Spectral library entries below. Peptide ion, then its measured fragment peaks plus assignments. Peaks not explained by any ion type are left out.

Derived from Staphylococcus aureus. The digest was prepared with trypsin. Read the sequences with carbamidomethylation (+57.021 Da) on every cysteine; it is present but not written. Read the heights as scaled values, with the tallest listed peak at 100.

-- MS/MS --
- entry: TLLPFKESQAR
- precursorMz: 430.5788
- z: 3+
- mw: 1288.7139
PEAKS
  101.071  8% = immonium Q
  120.081  8% = immonium F
  175.119  8% = y1
  187.144  100% = a2
  215.139  44% = b2
  246.156  3% = y2
  321.507  7% = y8^3+
  359.695  11% = y6^2+
  373.224  3% = internal PFK
  433.231  14% = y7^2+
  461.246  15% = y4
  472.753  2% = y8-18^2+
  473.247  4% = y8-17^2+
  481.756  72% = y8^2+
  502.267  3% = internal PFKE
  538.299  19% = y9^2+
  590.289  33% = y5
  718.384  38% = y6
  865.452  25% = y7
  962.509  7% = y8
Reliability: 0.95

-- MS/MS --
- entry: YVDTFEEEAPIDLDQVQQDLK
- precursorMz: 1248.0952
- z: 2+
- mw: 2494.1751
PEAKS
  217.082  4% = internal DT
  235.145  7% = a2
  259.092  5% = internal EE
  260.198  4% = y2
  263.140  8% = b2
  277.119  5% = internal FE
  346.141  6% = internal DTF-18
  364.150  5% = internal DTF
  375.224  6% = y3
  378.168  9% = b3
  406.165  4% = internal FEE
  461.203  6% = b4-18
  479.215  7% = b4
  486.255  5% = y4-17
  493.194  8% = internal DTFE
  503.286  4% = y4
  507.210  6% = internal TFEE
  608.271  6% = b5-18
  613.336  4% = y5-18
  614.324  6% = y5-17
  631.342  15% = y5
  682.344  4% = internal PIDLDQ
  730.406  10% = y6
  858.468  9% = y7
  973.499  10% = y8
  1013.403  5% = b8
  1086.588  12% = y9
  1201.606  12% = y10
  1394.719  5% = y12-17
  1395.733  5% = y12-17 isotope
  1411.751  69% = y12
  1412.750  100% = y12 isotope
  1464.769  5% = y13-18
  1482.787  23% = y13
  1483.792  29% = y13 isotope
  1611.819  11% = y14
  1740.887  5% = y15
Reliability: 0.99

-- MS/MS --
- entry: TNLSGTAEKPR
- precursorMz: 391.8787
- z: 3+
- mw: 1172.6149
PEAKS
  84.045  28% = immonium E-18
  84.081  25% = immonium K-17
  86.097  62% = immonium L/I
  87.056  12% = immonium N
  102.055  9% = immonium E
  141.066  10% = internal GT-18
  159.077  18% = internal GT
  173.129  13% = internal LS-28
  175.119  22% = y1
  183.113  17% = internal LS-18
  188.103  17% = a2
  198.088  9% = b2-18
  199.072  19% = b2-17
  200.139  34% = internal NL-28
  201.123  13% = internal LS
  216.098  71% = b2
  226.155  16% = internal KP
  228.135  12% = internal NL
  272.172  38% = y2
  300.676  26% = y5^2+
  342.195  15% = y6-18^2+
  351.201  21% = y6^2+
  370.704  23% = y7-18^2+
  371.199  8% = y7-17^2+
  379.712  60% = y7^2+
  400.267  34% = y3
  414.223  29% = y8-18^2+
  423.228  100% = y8^2+
  470.764  14% = y9-18^2+
  479.770  47% = y9^2+
  528.278  53% = y10-17^2+
  529.311  46% = y4
  536.790  11% = y10^2+
  600.346  53% = y5
  701.393  16% = y6
  758.415  55% = y7
  845.449  51% = y8
Reliability: 0.99